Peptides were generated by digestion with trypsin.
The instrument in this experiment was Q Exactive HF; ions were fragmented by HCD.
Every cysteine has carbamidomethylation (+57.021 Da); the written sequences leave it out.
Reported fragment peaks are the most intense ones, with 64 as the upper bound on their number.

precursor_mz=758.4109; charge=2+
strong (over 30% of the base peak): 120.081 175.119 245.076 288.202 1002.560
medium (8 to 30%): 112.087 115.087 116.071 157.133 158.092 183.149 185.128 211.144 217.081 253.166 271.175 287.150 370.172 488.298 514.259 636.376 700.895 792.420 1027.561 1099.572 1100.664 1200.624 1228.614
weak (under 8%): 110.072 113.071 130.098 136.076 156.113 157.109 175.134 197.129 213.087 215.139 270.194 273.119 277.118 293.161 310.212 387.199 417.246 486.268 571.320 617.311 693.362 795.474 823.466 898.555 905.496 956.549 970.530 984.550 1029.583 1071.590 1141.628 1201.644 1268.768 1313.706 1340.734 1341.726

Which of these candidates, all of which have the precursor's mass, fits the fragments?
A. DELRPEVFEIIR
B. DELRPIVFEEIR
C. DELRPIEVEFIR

B
Totals of matched b and y ions: 10 for A, 16 for B and 11 for C.

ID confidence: near certain, 99%
Peak assignments: y1 175.119, y8 1002.560, y2 288.202, imm(F) 120.081, b2 245.076, imm(R-NH3) 112.087, y10²⁺ 636.376, PI-CO internal 183.149, PI internal 211.144, y1-NH3 158.092, b10 1228.614, y6 792.420, a2 217.081, y11²⁺ 700.895, b9 1099.572, b4 514.259, a10 1200.624, y2-NH3 271.175, b7 823.466, y1-H2O 157.109, b11 1341.726, y8-H2O 984.550, y5 693.362, y9-NH3²⁺ 571.320, y9-NH3 1141.628, PIV internal 310.212, b8 970.530, a11 1313.706, a7 795.474, y2-H2O 270.194, y3 417.246, FE internal 277.118, y7 905.496
Apparently also in the isolation window: ALFRPITVMVPDR (2+, m/z 757.93): b2 185.128, y3 387.199, y4 486.268, b4 488.298, b8 898.555, y9 1027.561, b9 1029.583, b12 1340.734